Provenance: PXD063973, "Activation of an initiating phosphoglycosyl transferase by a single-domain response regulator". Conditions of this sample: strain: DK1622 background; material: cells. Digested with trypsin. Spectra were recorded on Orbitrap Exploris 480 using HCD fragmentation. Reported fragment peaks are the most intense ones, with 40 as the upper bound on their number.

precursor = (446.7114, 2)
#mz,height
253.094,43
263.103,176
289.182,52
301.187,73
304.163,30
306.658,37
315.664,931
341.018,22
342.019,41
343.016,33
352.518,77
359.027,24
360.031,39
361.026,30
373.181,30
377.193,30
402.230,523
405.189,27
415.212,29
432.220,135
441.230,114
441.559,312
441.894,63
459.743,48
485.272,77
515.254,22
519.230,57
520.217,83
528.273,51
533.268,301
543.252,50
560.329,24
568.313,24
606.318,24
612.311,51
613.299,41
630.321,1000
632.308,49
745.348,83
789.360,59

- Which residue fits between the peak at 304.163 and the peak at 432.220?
  The match is glutamine (Q): gap 128.057, residue mass 128.059.

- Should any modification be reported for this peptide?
  No, nothing to report.

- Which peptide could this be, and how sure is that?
  FDPTQER - confident

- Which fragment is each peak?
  [(630.321, "y_5"), (315.664, "y_5^2"), (533.268, "y_4"), (263.103, "b_2"), (432.220, "y_3"), (745.348, "y_6"), (612.311, "y_5-H2O"), (613.299, "y_5-NH3"), (306.658, "y_5-H2O^2"), (304.163, "y_2"), (373.181, "y_6^2"), (515.254, "y_4-H2O")]

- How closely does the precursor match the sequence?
  Calculated m/z: 446.7116; error: -0.4 ppm.

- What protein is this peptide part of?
  Small ribosomal subunit protein bS1 (rpsA, Q1D5U8), residues 264 to 270.

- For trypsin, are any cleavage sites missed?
  There are none.